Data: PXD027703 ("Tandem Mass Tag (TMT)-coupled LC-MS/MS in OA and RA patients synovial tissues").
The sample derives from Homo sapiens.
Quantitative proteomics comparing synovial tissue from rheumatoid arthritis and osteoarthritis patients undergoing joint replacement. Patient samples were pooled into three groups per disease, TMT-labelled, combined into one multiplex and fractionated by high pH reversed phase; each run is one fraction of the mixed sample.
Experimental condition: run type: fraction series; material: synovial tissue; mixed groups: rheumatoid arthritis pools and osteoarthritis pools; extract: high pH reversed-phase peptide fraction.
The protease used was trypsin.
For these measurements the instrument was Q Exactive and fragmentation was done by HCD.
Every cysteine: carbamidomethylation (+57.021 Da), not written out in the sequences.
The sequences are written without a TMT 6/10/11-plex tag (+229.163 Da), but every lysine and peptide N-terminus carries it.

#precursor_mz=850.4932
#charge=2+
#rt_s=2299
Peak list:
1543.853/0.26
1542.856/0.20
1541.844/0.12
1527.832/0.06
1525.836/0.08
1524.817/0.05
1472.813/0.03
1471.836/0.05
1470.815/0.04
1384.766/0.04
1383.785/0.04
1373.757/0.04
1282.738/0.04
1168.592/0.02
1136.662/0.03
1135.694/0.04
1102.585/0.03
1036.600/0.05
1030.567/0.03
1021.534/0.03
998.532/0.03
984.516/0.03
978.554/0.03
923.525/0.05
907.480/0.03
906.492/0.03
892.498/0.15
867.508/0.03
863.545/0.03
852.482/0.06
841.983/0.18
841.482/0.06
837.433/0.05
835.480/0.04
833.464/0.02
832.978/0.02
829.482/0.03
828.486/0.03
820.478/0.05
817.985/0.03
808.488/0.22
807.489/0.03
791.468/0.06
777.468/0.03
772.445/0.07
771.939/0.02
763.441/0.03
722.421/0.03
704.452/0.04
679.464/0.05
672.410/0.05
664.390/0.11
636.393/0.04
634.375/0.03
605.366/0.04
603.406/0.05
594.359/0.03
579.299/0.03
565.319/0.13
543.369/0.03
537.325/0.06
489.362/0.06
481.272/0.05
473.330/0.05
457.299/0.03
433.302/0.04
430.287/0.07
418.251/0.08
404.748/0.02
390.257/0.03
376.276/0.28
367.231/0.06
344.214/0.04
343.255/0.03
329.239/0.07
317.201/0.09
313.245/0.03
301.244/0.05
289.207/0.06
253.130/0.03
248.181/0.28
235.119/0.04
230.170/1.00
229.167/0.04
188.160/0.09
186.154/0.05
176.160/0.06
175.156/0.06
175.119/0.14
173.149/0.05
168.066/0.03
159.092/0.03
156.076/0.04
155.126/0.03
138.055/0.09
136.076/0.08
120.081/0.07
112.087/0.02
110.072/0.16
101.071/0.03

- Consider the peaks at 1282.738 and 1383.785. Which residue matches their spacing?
  The residue mass of threonine (T) is 101.048, which matches the gap of 101.047.

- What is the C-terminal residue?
  Arginine, i.e. R.

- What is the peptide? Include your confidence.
  STFVLDEFKR
Conf.: 99%
Close rivals: none

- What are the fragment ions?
  230.170 -> whole tag, 808.488 -> y(4), 841.983 -> precursor-NH3++, 892.498 -> b(6), 175.119 -> y(1), 565.319 -> b(3), 664.390 -> b(4), 317.201 -> b(1), 418.251 -> b(2), 120.081 -> Imm-F, 841.482 -> precursor-H2O++, 537.325 -> a(3), 791.468 -> y(4)-NH3, 289.207 -> a(1), 1036.600 -> y(6), 923.525 -> y(5), 636.393 -> a(4), 1383.785 -> y(9), 1282.738 -> y(8), 1021.534 -> b(7), 390.257 -> a(2), 777.468 -> b(5), 634.375 -> int(EFK), 906.492 -> y(5)-NH3, 763.441 -> b(9)++, 1168.592 -> b(8), 112.087 -> Imm-R-NH3

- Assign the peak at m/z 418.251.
  Peak at m/z 418.251, assigned b(2): the first 2 residues (ST), charge 1+.